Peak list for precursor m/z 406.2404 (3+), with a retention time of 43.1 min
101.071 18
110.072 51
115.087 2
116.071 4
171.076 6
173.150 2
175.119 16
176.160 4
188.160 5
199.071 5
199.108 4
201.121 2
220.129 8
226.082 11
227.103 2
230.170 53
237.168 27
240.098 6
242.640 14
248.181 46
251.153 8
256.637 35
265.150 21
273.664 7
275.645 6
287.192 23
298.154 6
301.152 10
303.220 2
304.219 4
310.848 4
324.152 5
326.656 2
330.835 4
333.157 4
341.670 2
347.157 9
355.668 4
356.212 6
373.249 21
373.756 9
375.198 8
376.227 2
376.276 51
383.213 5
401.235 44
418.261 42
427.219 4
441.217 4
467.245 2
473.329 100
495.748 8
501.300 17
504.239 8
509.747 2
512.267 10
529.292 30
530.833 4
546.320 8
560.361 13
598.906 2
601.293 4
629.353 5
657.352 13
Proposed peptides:
1. [TMT6plex]-GNQQSPK[TMT6plex] (0.99)
Elemental formula: C46[13C]8H91N13[15N]2O16
Calculated mass: 1215.6977 Da
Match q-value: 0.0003
Observed mass: 1215.699 Da
Stretches of unproven order: none
Annotated peaks:
- 101.071: imm(Q)
- 230.170: cleaved tag
- 237.168: y2 2+
- 287.192: b1
- 310.848: y6 3+
- 376.276: y1
- 401.235: b2
- 473.329: y2
- 501.300: a3
- 512.267: b3-NH3
- 529.292: b3
- 560.361: y3
- 629.353: a4
- 657.352: b4

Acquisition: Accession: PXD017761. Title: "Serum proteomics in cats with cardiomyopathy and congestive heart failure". Source organism: Felis catus. The study looks for serum protein biomarkers of feline primary cardiomyopathy with congestive heart failure. Serum from cats with cardiomyopathy and congestive heart failure, cats with asymptomatic cardiomyopathy and healthy cats was compared by TMT-based quantitative proteomics. Each run is a TMT sixplex pool of five samples plus a pooled internal standard. Conditions of this sample: material: serum. The proteins were cleaved with trypsin. The mass spectrometer used for acquisition was Q Exactive.